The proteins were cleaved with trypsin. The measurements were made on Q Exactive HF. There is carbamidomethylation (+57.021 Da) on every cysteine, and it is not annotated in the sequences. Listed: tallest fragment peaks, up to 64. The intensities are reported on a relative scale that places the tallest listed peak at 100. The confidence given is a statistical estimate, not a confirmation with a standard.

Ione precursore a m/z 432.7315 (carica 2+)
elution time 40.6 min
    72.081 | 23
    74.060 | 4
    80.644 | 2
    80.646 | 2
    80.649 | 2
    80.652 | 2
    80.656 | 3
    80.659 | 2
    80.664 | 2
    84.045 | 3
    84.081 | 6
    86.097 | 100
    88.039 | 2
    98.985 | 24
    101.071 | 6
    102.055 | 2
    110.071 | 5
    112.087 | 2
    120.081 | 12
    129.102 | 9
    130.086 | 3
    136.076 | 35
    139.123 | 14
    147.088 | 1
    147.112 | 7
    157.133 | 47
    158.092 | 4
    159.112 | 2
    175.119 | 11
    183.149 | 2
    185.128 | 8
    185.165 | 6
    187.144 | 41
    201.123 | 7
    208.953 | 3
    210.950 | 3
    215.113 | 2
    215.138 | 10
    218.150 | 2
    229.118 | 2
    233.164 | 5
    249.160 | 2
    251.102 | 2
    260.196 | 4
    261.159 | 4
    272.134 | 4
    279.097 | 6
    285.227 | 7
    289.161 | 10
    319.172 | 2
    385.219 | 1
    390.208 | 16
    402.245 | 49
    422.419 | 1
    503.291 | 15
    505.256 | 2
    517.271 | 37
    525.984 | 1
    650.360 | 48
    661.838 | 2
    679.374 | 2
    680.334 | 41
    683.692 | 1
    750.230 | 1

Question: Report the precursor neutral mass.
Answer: Using (m/z − 1.00728) × 2, the mass is 863.448 Da.

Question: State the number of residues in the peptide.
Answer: The peptide has 8 residues.

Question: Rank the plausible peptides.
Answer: ALYDIGGR
Probability correct: 99%

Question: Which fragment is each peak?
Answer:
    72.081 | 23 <unknown>
    74.060 | 4 <unknown>
    80.644 | 2 <unknown>
    80.646 | 2 <unknown>
    80.649 | 2 <unknown>
    80.652 | 2 <unknown>
    80.656 | 3 <unknown>
    80.659 | 2 <unknown>
    80.664 | 2 <unknown>
    84.045 | 3 <unknown>
    84.081 | 6 <unknown>
    86.097 | 100 <imm. L/I>
    88.039 | 2 <imm. D>
    98.985 | 24 <unknown>
    101.071 | 6 <unknown>
    102.055 | 2 <unknown>
    110.071 | 5 <unknown>
    112.087 | 2 <imm. R-NH3>
    120.081 | 12 <unknown>
    129.102 | 9 <unknown>
    130.086 | 3 <unknown>
    136.076 | 35 <imm. Y>
    139.123 | 14 <unknown>
    147.088 | 1 <unknown>
    147.112 | 7 <unknown>
    157.133 | 47 <a2>
    158.092 | 4 <y1-NH3>
    159.112 | 2 <unknown>
    175.119 | 11 <y1>
    183.149 | 2 <unknown>
    185.128 | 8 <b2>
    185.165 | 6 <unknown>
    187.144 | 41 <unknown>
    201.123 | 7 <int(DI-CO)>
    208.953 | 3 <unknown>
    210.950 | 3 <unknown>
    215.113 | 2 <y2-NH3>
    215.138 | 10 <unknown>
    218.150 | 2 <unknown>
    229.118 | 2 <int(DI)>
    233.164 | 5 <unknown>
    249.160 | 2 <unknown>
    251.102 | 2 <int(YD-CO)>
    260.196 | 4 <unknown>
    261.159 | 4 <unknown>
    272.134 | 4 <y3-NH3>
    279.097 | 6 <int(YD)>
    285.227 | 7 <unknown>
    289.161 | 10 <y3>
    319.172 | 2 <unknown>
    385.219 | 1 <y4-NH3>
    390.208 | 16 <unknown>
    402.245 | 49 <y4>
    422.419 | 1 <unknown>
    503.291 | 15 <unknown>
    505.256 | 2 <unknown>
    517.271 | 37 <y5>
    525.984 | 1 <unknown>
    650.360 | 48 <unknown>
    661.838 | 2 <unknown>
    679.374 | 2 <unknown>
    680.334 | 41 <y6>
    683.692 | 1 <unknown>
    750.230 | 1 <unknown>
Probably co-isolated: TIFLASGR/2 at m/z 432.75, with b2 215.138, y3 319.172, y4 390.208, y5 503.291, y6 650.360